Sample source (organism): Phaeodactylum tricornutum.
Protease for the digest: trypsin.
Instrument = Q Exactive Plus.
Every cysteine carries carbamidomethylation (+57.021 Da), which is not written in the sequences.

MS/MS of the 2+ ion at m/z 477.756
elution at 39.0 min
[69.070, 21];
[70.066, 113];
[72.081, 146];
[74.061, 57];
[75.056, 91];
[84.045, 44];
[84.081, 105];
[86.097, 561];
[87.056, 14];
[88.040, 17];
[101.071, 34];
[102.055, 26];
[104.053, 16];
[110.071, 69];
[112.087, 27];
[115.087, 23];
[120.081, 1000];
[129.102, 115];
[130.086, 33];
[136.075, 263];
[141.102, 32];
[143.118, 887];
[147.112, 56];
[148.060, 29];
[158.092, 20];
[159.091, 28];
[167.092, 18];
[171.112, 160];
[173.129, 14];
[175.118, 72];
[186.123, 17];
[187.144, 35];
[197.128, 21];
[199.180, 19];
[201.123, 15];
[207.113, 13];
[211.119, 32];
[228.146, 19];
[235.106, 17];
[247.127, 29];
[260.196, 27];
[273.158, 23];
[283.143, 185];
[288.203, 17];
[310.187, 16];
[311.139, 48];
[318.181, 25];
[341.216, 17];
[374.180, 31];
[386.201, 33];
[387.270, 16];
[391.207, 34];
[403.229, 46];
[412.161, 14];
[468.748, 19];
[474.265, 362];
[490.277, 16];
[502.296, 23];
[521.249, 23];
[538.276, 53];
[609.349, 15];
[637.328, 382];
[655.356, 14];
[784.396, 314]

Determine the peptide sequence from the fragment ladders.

The precursor at m/z 477.756 with charge 2+ has a neutral mass of 953.497 Da.

y series, read from the C-terminus, starting from water plus a proton (19.018):
y1 148.060: +129.042 = E
y2 247.127: +99.067 = V
y3 403.229: +156.102 = R
y4 474.265: +71.036 = A
y5 637.328: +163.063 = Y
y6 784.396: +147.068 = F
What is left from the last y ion to MH+: 170.11 = a gap, perhaps A + V, or G + L/I

Here is the b series, read from the N-terminus and starting from a proton (1.007):
b2 171.112: +170.105 = a gap, perhaps A + V, or G + L/I
b3 318.181: +147.069 = F

Partial sequence: [170.105]FYARVE.

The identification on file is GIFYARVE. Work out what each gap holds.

Gap 170.105 -> GI (170.106)
Its calculated mass is 953.497 Da, and the precursor gives 953.497.

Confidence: 0.99
Peak labels: [(148.060, "y1"), (247.127, "y2"), (403.229, "y3"), (474.265, "y4"), (637.328, "y5"), (784.396, "y6"), (171.112, "b2"), (318.181, "b3"), (386.201, "y3-NH3"), (143.118, "a2"), (468.748, "parent-H2O^2+"), (207.113, "internal YA-CO"), (228.146, "internal AR"), (235.106, "internal YA"), (283.143, "internal FY-CO"), (311.139, "internal FY"), (391.207, "internal YAR"), (490.277, "internal YARV"), (538.276, "internal FYAR"), (72.081, "imm V"), (84.045, "imm E-H2O"), (86.097, "imm L/I"), (102.055, "imm E"), (112.087, "imm R-NH3"), (120.081, "imm F"), (136.075, "imm Y")]